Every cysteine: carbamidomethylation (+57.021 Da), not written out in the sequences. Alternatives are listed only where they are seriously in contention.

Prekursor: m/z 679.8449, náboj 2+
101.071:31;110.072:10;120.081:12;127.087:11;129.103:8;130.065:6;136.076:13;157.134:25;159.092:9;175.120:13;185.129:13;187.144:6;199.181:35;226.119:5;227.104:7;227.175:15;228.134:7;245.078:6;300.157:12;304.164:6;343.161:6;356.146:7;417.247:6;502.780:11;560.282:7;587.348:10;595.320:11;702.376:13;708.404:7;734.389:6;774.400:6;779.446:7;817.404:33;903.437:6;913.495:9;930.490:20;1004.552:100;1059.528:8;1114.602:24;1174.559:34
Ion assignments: 175.12 is y1 +R; 304.16 is y2 +E; 417.25 is y3 +I; 587.35 is y5 +AV; 702.38 is y6 +D; 817.40 is y7 +D; 930.49 is y8 +L; 1059.53 is y9 +E; 1174.56 is y10 +D; 185.13 is b2 +AL; 300.16 is b3 +D; 157.13 is a2
Possible identities:
1. ALDELDDAVIER, probability 0.99
Calculated mass: 1357.6725 Da; Backbone bonds with an ion: 9 of 11; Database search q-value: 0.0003; Neutral mass: 1357.675 Da; Residues whose order the peaks leave open: A1-L2, A8-V9

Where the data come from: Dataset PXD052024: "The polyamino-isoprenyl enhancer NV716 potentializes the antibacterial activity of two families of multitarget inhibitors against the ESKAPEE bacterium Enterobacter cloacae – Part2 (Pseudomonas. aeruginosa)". Taxon: Pseudomonas aeruginosa BWHPSA046. Sample conditions: strain: PAO1; material: total cell lysate; extract: streptavidin enrichment of desthiobiotin-clicked proteins. The proteins had been digested by trypsin. Acquisition instrument: Q Exactive Plus. Fragment peaks have been charge-reduced to 1+ wherever their charge could be determined.